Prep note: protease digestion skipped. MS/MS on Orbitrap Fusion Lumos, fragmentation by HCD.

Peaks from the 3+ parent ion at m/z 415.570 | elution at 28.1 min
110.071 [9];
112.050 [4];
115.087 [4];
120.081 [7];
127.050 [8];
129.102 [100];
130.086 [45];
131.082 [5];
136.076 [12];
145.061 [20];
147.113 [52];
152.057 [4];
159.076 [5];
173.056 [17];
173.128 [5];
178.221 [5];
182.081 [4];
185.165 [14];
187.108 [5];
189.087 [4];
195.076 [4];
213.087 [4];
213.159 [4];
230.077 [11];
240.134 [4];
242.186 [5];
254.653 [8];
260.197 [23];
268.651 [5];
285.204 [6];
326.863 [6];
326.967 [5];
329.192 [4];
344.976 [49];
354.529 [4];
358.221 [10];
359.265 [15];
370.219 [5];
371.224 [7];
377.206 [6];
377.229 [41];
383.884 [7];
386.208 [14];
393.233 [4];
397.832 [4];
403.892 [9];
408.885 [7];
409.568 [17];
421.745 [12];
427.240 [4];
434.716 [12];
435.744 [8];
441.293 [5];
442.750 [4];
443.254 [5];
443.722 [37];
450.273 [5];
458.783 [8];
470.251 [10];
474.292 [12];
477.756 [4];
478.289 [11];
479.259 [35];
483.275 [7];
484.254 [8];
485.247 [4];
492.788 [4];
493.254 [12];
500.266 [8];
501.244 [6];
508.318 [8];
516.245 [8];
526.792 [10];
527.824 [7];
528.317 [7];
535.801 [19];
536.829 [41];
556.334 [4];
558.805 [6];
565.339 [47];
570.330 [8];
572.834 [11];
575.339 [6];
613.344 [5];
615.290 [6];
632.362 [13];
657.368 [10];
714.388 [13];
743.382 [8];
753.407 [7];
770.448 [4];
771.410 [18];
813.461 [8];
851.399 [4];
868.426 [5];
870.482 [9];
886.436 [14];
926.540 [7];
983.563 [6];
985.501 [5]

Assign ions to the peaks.
ion	m/z
y1-H2O	129.102
y1-NH3	130.086
int(GT-CO)	131.082
a2	145.061
y1	147.113
int(GT)	159.076
b2	173.056
int(VL-CO)	185.165
int(VL)	213.159
b3	230.077
y2-H2O	242.186
y2	260.197
int(RK)	285.204
y10³⁺	358.221
y3	359.265
int(GGVR)	370.219
b8-H2O²⁺	377.206
y11³⁺	377.229
b8²⁺	386.208
precursor-H2O³⁺	409.568
b9-H2O²⁺	434.716
int(GVRK)	441.293
b9²⁺	443.722
y8-NH3²⁺	450.273
y8²⁺	458.783
y4	474.292
b10-H2O²⁺	484.254
b5	485.247
b10²⁺	493.254
y9²⁺	508.318
y10-H2O²⁺	527.824
y10-NH3²⁺	528.317
y10²⁺	536.829
y11-H2O²⁺	556.334
y11²⁺	565.339
y5	575.339
b6	613.344
y6	632.362
b8-H2O	753.407
b8	771.410
b9-H2O	868.426
b9	886.436
b10	985.501

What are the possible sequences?
DGGVRKGTDVLK
Conf.: 0.99